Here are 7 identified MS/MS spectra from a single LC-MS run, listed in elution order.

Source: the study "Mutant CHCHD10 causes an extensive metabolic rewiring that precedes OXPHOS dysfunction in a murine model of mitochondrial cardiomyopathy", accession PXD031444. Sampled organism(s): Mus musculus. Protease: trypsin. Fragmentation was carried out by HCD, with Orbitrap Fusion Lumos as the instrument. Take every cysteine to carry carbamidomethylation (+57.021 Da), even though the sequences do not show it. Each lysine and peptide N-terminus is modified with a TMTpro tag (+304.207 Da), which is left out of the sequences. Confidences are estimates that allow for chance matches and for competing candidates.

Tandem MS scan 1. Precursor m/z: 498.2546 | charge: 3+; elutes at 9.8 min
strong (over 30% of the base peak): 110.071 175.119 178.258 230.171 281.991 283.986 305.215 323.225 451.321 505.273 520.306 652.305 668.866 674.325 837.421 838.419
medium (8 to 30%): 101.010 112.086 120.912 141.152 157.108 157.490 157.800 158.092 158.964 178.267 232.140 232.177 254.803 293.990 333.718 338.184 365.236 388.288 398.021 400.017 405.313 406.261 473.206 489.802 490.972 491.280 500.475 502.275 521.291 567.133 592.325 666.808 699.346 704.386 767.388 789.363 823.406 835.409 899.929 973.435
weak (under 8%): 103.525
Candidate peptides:
1. TNPSHGQEYR 99%
Modified residues: only the fixed ones; Molecular formula: C57[13C]7H98N18[15N]2O21; Calculated mass: 1491.7391 Da; Share of listed intensity explained: 24%; Bonds covered: 6 of 9
Annotated peaks: y1 (175.119) | imm H (110.071) | intact tag (305.215) | b2 (520.306) | y5 (652.305) | y1-17 (158.092) | y2 (338.184) | b1 (406.261) | b4 (704.386) | y6 (789.363) | y8 (973.435) | y1-18 (157.108) | imm R-17 (112.086)

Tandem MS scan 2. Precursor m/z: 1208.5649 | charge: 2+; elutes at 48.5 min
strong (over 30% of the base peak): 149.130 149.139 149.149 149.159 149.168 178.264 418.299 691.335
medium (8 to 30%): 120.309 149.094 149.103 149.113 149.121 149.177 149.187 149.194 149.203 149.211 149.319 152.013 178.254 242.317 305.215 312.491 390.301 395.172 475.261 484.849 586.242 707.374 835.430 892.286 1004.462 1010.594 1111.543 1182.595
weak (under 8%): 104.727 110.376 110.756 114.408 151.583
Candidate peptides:
1. ICEQFEAETPTDSEATQR 90%
Modified residues: only the fixed ones; Molecular formula: C94[13C]7H159N25[15N]2O39S; Calculated mass: 2415.1185 Da; Share of listed intensity explained: 25%; Bonds covered: 8 of 17
Annotated peaks: y6 (691.335) | b1 (418.299) | b6 (1111.543) | y4 (475.261) | y9 (1004.462) | b3 (707.374) | intact tag (305.215) | b4 (835.430) | b7 (1182.595) | a1 (390.301)

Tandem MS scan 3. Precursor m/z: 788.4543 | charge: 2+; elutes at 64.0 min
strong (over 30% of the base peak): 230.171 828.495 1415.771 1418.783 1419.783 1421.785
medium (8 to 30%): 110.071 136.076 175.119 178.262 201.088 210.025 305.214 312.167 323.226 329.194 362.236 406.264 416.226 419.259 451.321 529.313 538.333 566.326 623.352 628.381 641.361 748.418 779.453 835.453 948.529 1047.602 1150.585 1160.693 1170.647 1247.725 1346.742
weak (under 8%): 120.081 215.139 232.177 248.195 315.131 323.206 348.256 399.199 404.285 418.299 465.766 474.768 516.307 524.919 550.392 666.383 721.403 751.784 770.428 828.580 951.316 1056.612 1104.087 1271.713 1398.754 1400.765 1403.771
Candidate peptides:
1. TGGLDSLVLSPGR 99%
Modified residues: only the fixed ones; Molecular formula: C62[13C]7H119N17[15N]2O22; Calculated mass: 1574.8953 Da; Share of listed intensity explained: 39%; Bonds covered: 9 of 12
Annotated peaks: y8 (828.495) | intact tag (305.214) | b5 (748.418) | y12 (1170.647) | b8 (1047.602) | y1 (175.119) | y7-18(2+) (362.236) | b7 (948.529) | b1 (406.264) | prec-18(2+) (779.453) | b6 (835.453) | y3 (329.194) | y3-17 (312.167) | b9 (1160.693) | y5 (529.313) | y6 (628.381) | b10 (1247.725) | y4 (416.226) | y4-17 (399.199) | y10 (1056.612)

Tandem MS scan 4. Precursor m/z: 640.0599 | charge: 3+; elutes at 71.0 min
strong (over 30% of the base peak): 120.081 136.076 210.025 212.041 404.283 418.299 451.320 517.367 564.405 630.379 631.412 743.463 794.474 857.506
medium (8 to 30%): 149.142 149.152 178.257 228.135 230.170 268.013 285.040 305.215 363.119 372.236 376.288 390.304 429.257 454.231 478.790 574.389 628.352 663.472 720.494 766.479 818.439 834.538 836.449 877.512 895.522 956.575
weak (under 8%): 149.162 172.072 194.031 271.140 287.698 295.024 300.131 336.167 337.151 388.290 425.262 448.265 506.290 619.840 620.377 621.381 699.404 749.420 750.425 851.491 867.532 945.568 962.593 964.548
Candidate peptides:
1. VPELNVQNGVLK 99%
Modified residues: only the fixed ones; Molecular formula: C74[13C]14H150N18[15N]4O24; Calculated mass: 1917.1544 Da; Share of listed intensity explained: 40%; Bonds covered: 10 of 11
Annotated peaks: y2 (564.405) | b1 (404.283) | y1 (451.320) | b3 (630.379) | b5 (857.506) | b4 (743.463) | b6 (956.575) | y4 (720.494) | y5 (834.538) | intact tag (305.215) | PELN internal (454.231) | y3 (663.472) | a1 (376.288) | QNG internal (300.131) | NGV internal (271.140) | y6-17 (945.568) | y6 (962.593)

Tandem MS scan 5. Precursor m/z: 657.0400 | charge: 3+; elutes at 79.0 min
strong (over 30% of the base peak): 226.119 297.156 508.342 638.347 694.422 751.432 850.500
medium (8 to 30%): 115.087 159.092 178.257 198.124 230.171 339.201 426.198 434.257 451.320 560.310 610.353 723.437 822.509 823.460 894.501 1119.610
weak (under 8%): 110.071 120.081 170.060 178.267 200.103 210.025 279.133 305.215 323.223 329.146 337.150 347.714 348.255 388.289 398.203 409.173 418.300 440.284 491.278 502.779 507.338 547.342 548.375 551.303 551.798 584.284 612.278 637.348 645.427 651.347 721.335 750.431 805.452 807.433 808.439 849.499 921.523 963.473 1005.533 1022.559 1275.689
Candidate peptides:
1. EGFLVPQAEWGK 99%
Modified residues: only the fixed ones; Molecular formula: C80[13C]14H143N17[15N]4O24; Calculated mass: 1968.0966 Da; Share of listed intensity explained: 85%; Bonds covered: 11 of 11
Annotated peaks: b5 (850.500) | b4 (751.432) | y2 (508.342) | b3 (638.347) | PQ internal (226.119) | y3 (694.422) | PQA internal (297.156) | y1 (451.320) | y5 (894.501) | PQAE internal (426.198) | y4 (823.460) | imm W (159.092) | y3-17(2+) (339.201) | y7(2+) (560.310) | a4 (723.437) | a5 (822.509) | a3 (610.353) | b1 (434.257) | y7 (1119.610) | PQ-28 internal (198.124) | b2 (491.278) | intact tag (305.215) | imm F (120.081) | y7-17(2+) (551.798) | y4-18 (805.452) | y6 (1022.559) | QA internal (200.103) | PQAEW internal (612.278) | y6-17 (1005.533) | QAE internal (329.146) | y3(2+) (347.714) | y6-18(2+) (502.779) | y7-18(2+) (551.303) | b9 (1275.689)

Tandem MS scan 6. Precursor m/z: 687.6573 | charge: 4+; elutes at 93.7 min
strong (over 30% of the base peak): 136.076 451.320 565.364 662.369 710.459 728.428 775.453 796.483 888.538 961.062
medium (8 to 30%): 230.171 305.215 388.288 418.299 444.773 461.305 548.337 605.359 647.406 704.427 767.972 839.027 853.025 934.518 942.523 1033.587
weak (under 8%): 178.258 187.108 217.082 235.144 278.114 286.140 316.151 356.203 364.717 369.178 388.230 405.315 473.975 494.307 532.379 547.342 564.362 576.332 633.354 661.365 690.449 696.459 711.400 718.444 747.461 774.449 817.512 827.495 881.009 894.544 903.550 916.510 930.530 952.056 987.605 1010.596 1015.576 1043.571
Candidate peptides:
1. LEDLIVKDGLTDVYNK 99%
Modified residues: only the fixed ones; Molecular formula: C106[13C]21H210N22[15N]6O37; Calculated mass: 2746.5938 Da; Share of listed intensity explained: 82%; Bonds covered: 15 of 15
Annotated peaks: b4 (775.453) | y2 (565.364) | y3 (728.428) | b3 (662.369) | b12(2+) (961.062) | b9(2+) (796.483) | y1 (451.320) | b5 (888.538) | b7(2+) (710.459) | imm Y (136.076) | b8(2+) (767.972) | intact tag (305.215) | y2-17 (548.337) | b10(2+) (853.025) | VKD internal (647.406) | KDG internal (605.359) | VKDG internal (704.427) | b1 (418.299) | y5 (942.523) | y3-17 (711.400) | b6 (987.605) | b2 (547.342) | y6 (1043.571) | y4 (827.495) | VK internal (532.379) | TD internal (217.082) | b13(2+) (1010.596) | b12-18(2+) (952.056) | y3(2+) (364.717) | KDGL internal (718.444) | DGL internal (286.140) | YN internal (278.114) | y3-17(2+) (356.203) | y10(2+) (881.009) | TDV internal (316.151) | b11(2+) (903.550) | b11-18(2+) (894.544) | a4 (747.461)

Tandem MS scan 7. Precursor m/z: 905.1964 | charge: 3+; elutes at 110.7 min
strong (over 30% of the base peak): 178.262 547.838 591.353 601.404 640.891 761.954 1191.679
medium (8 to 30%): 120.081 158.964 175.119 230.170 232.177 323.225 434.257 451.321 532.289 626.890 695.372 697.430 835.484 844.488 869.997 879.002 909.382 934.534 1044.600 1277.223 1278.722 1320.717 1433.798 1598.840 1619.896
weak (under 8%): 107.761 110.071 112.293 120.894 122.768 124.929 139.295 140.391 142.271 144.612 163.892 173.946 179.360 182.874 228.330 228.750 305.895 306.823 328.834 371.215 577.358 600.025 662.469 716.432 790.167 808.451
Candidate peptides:
1. EKLDSVIEFSIQDSLLIR 99%
Modified residues: only the fixed ones; Molecular formula: C110[13C]14H207N25[15N]4O37; Calculated mass: 2712.5559 Da; Share of listed intensity explained: 49%; Bonds covered: 12 of 17
Annotated peaks: y5 (601.404) | b4(2+) (547.838) | b6(2+) (640.891) | b8(2+) (761.954) | y10 (1191.679) | b5(2+) (591.353) | y1 (175.119) | y14 (1619.896) | y11 (1320.717) | b7(2+) (697.430) | b10-18(2+) (869.997) | b9(2+) (835.484) | y9 (1044.600) | y12 (1433.798) | imm F (120.081) | b1 (434.257) | b10(2+) (879.002) | y7 (844.488) | y6 (716.432)